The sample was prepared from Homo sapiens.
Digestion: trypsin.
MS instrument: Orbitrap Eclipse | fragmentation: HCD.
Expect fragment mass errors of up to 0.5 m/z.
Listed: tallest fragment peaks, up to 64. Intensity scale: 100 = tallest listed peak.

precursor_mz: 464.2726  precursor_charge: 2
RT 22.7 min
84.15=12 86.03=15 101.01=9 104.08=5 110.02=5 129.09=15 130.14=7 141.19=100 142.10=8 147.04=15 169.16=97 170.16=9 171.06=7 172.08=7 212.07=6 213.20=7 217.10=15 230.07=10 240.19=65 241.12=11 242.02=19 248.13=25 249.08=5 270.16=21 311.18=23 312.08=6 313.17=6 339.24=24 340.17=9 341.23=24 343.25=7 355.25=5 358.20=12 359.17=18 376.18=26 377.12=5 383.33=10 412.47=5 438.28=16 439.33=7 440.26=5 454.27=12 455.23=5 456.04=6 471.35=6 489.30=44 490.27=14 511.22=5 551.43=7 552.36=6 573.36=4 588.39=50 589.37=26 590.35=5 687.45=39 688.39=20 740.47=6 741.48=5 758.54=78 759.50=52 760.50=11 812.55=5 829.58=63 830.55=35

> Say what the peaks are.
147.04 → y1
248.13 → y2
376.18 → y4
217.10 → y5++
242.02 → b2
339.24 → b3
129.09 → y1-H2O
230.07 → y2-H2O
358.20 → y4-H2O
359.17 → y4-NH3
311.18 → a3
377.12 → y4 M+1

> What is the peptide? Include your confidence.
  LQPRGAGTK (confident, 99%)

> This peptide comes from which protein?
Membrane progestin receptor epsilon (PAQR9, Q6ZVX9), residues 5 to 13.

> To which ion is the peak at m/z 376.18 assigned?
The peak at m/z 376.18 is assigned to y4, which represents the last 4 residues (AGTK), charge 1+.